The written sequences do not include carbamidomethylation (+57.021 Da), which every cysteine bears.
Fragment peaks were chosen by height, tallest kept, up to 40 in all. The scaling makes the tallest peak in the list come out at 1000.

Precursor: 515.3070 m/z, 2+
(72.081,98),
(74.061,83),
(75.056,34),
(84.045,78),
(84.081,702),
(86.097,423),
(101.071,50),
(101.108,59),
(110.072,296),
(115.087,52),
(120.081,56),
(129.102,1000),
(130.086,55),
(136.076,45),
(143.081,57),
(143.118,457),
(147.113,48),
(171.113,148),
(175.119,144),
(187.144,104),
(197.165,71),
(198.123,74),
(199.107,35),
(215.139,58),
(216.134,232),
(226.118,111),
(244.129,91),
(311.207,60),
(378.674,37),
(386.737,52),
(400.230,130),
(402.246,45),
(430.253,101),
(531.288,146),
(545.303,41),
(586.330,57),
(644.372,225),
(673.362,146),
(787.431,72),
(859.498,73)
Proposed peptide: GISKLEINR [confident, 99%]
Mods: none
Molecular formula: C44H80N14O14
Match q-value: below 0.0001
Organism: Aliivibrio salmonicida
Order taken from the database: G1-I2, I7-N8
Peak labels:
y1 +R: 175.12
y3 +IN: 402.25
y4 +E: 531.29
y5 +L: 644.37
y6++ +K: 386.74
y7 +S: 859.50
y7++: 430.25
b2 +GI: 171.11
a2: 143.12
imm. E-H2O: 84.05
imm. K-NH3: 84.08
imm. L/I: 86.10
imm. K: 101.11

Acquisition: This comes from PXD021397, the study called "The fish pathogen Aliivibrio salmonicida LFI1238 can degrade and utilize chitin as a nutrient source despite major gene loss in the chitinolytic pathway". Derived from Aliivibrio salmonicida LFI1238. Experimental condition: strain: LFI1238; medium: minimal medium with 1% beta-chitin as sole carbon source; time: mid-exponential phase. Cleavage enzyme: trypsin. Instrument and fragmentation method: Q Exactive, HCD.